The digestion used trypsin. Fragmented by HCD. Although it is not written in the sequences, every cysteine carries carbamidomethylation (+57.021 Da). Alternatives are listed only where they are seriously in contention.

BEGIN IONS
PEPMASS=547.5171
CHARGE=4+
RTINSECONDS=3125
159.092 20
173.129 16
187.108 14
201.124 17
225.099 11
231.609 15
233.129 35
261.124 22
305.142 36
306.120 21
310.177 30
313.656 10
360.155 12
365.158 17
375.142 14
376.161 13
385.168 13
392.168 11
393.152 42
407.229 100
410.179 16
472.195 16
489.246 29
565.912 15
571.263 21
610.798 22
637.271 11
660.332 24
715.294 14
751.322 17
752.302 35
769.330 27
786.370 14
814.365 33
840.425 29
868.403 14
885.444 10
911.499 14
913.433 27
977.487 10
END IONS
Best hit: QGHSPFDVVGWHGNYVPYK - good
Formula: C103H139N27O27
Error: +2.7 ppm
Cleavages seen: 8 of 18
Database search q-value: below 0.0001
Neutral mass: 2186.039 Da
Order not shown by the fragments: Q1-S4, P5-D7, G10-W11, G13-V16, Y18-K19
Assignments: 159.092 = imm(W), 225.099 = int HS, 233.129 = int PY-CO, 261.124 = int PY, 306.120 = b3-NH3, 310.177 = y2, 360.155 = int PFD, 376.161 = b7-H2O++, 385.168 = b7++, 392.168 = b4-H2O, 393.152 = b4-NH3, 407.229 = y3, 410.179 = b4, 472.195 = int HGNY, 489.246 = y8++, 610.798 = y10++, 637.271 = b6-NH3, 660.332 = y11++, 751.322 = b7-H2O, 752.302 = b7-NH3, 769.330 = b7, 840.425 = y7, 868.403 = b8, 977.487 = y8